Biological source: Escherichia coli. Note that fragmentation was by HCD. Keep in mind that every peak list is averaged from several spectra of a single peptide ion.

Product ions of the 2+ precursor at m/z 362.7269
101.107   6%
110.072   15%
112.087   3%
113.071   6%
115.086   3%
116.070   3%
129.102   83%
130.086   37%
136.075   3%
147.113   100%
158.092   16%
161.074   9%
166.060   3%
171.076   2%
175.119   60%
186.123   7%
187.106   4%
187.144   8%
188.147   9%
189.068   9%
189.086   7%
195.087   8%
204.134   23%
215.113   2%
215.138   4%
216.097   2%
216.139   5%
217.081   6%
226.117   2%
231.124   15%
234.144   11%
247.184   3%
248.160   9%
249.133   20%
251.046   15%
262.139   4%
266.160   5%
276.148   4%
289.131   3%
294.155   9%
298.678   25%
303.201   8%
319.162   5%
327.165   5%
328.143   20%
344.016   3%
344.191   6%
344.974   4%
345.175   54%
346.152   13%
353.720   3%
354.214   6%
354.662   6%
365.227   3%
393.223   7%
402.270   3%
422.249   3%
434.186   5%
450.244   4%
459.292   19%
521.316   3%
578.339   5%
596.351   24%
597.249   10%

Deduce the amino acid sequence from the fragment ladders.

Converting the precursor at m/z 362.7269 (2+) to neutral mass gives 723.439 Da.

y series from the C-terminal end, starting value H2O + H+ (19.018):
y1 147.113: +128.095 = K
y2 204.134: +57.021 = G
y3 303.201: +99.067 = V
y4 402.270: +99.069 = V
y5 459.292: +57.022 = G
y6 596.351: +137.059 = H
From the end of the y ladder to the whole peptide (MH+): 128.10 = K

For the b series, read from the N-terminus and start from a proton (1.007):
b2 266.160: +265.153 = tentatively H + K, order unknown
b ion 422.249: +156.089 = tentatively R, or G + V, order unknown
b ion 521.316: +99.067 = V
b ion 578.339: +57.023 = G
Remainder from the last b ion to MH+ minus water: 128.10 = K

Matched peptide: KHGVVGK. Calculated mass: 723.439 Da.

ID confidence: 99%
Identified fragments:
y1	147.113
y2	204.134
y3	303.201
y4	402.270
y5	459.292
y6	596.351
y6²⁺	298.678
b2	266.160
b4	422.249
b5	521.316
b6	578.339
y1-H2O	129.102
y1-NH3	130.086
y2-H2O	186.123
y2-NH3	187.106
b2-NH3	249.133
a1	101.107
p-H2O²⁺	353.720
p-NH3²⁺	354.214
int HG	195.087
int HGV	294.155
int HGVV	393.223
immonium H	110.072